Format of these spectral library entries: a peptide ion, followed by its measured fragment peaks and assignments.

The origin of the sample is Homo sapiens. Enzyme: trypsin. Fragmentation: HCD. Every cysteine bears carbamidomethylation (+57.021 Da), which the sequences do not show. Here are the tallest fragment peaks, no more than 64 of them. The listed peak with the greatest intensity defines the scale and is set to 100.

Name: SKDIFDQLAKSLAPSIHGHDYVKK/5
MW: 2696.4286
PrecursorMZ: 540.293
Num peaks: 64
120.081 14 imm(F)
129.103 62 y1-18
136.076 10 imm(Y)
147.113 13 y1
173.129 14 int SL-28
201.124 48 int SL
203.121 10
216.134 16 b2
229.119 16 int DI
262.140 12
282.163 9
331.160 9 b3
361.209 22
421.558 10
421.892 12
427.564 62 y11(3+)
431.708 11
444.245 10 b4
474.292 9
492.257 21 y8(2+)
507.276 9
533.288 20
536.694 37 precursor-18(5+)
536.892 73 precursor-17(5+)
537.093 33 precursor-17(5+) iso1
537.290 20 precursor-17(5+) iso2
542.811 10
543.310 12
556.810 57
584.317 13 y16(3+)
584.661 13
589.321 9
592.318 21 y10(2+)
599.354 12
608.322 9 b11-18(2+)
613.350 33
617.323 16 b11(2+)
617.833 13
622.354 15
622.664 9
622.990 10
631.838 15 y11-18(2+)
640.842 100 y11(2+)
643.342 18
643.665 33
659.031 8
664.707 11 y18(3+)
664.860 9 b12-18(2+)
673.872 21 b12(2+)
676.358 16 y12(2+)
676.680 13
687.886 9
703.050 20 y19(3+)
704.349 14
706.341 10 b6
709.393 22 b13(2+)
752.070 41 y20(3+)
752.406 80 y20(3+) iso1
776.414 11 y14(2+)
819.375 40
834.404 12 b7
842.930 9
932.461 25
1112.606 10
ID confidence: 99%

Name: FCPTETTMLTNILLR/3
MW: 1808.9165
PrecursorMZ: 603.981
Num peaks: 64
110.684 9
120.081 41 imm(F)
127.086 4
129.102 9
132.048 6
136.076 8
143.118 4
147.113 6
148.348 4
155.081 12
158.092 7 y1-17
159.092 5
171.113 4
172.116 5
175.119 50 y1
176.053 37
181.097 9
187.144 5
191.085 22
199.108 5
199.180 5
200.140 4
216.098 10
217.137 5
219.079 58
221.074 62
227.174 7
240.135 7
245.132 6
261.106 9
268.165 24
279.116 41
288.203 36 y2
304.169 6
307.111 25
310.139 7 int PTE-18
328.149 7 int PTE
332.163 67
379.206 9
399.940 6
401.286 59 y3
411.186 9
429.202 8 int PTET
442.264 7 int LTNI
452.293 7
478.964 6
492.290 14
514.371 28 y4
628.415 60 y5
635.254 8 b5
653.265 6
692.408 38
729.461 100 y6
763.451 69
800.321 9
825.523 10 y7-17
842.547 33 y7
876.529 85
973.592 11 y8
974.578 6
989.616 23
1085.190 7
1308.308 7
1662.685 8
ID confidence: 99%

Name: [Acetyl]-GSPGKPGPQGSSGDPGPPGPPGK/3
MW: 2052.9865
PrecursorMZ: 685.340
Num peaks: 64
117.066 6 int GS-28
127.087 3 int PG-28
129.103 24 y1-18
145.061 8 int GS
155.082 8 int PG
171.077 6
186.124 7 y2-18
204.134 3 y2
226.119 3 b5-18(2+)
240.099 3
252.135 3 int PGP
270.145 3
283.177 3 y3-18
294.952 2
299.172 25
301.187 6 y3
325.188 28 y7(2+)
349.187 3 int PGPP
355.071 8
356.070 3
357.141 9 int SGDP
359.029 13
380.231 3 y4-18
396.189 11
398.242 20 y4
402.226 29 y9(2+)
406.210 6 int PGPPG
414.160 7
429.090 6
455.260 8 y5
469.237 3 b5
521.276 3
545.251 3
552.318 28 y6
554.259 27
580.288 2
630.242 3
631.363 3
637.317 12
639.273 7
649.368 42 y7
675.347 2
694.346 8
706.390 19 y8
721.359 2
751.375 7
785.430 6
791.340 2
803.443 100 y9
806.390 13
809.344 28
899.449 2
938.448 3
955.480 9
955.969 11
975.484 3 y11
994.459 7
1062.521 2 y12
1089.488 3
1107.510 34
1159.579 2
1216.588 3
1251.548 5 b14
1261.578 2
ID confidence: 95%

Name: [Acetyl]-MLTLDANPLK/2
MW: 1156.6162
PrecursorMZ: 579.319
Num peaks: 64
110.072 2
114.509 3
119.080 3
120.081 7
127.522 3
129.103 11 y1-18
130.087 4 y1-17
134.405 3
136.076 5
146.064 10 a1
147.113 23 y1
149.670 4
152.107 4
167.056 10
167.239 4
174.058 7 b1
175.119 5
183.150 9 int PL-28
187.145 40 int LT-28
197.129 26 int LT-18
203.455 4
211.144 6 int PL
215.140 21 int LT
226.626 4
232.062 10
239.096 18
240.096 18
241.093 4
250.665 4
255.020 5
256.004 5
260.199 5 y2
266.996 5
276.154 4
284.009 8
285.010 27
287.009 5
287.144 37 b2
299.063 11
300.063 20
301.062 6
342.183 5
355.071 68
356.072 90
357.069 73
357.251 67 y3
370.182 46 b3-18
379.807 4
388.194 7 b3
418.999 5
419.992 6
454.977 20
464.748 5
465.956 10
471.294 11 y4
483.265 6 b4-18
542.331 53 y5
549.816 5
657.360 100 y6
770.440 81 y7
871.491 97 y8
881.468 7
984.569 10 y9
1110.594 6
ID confidence: 99%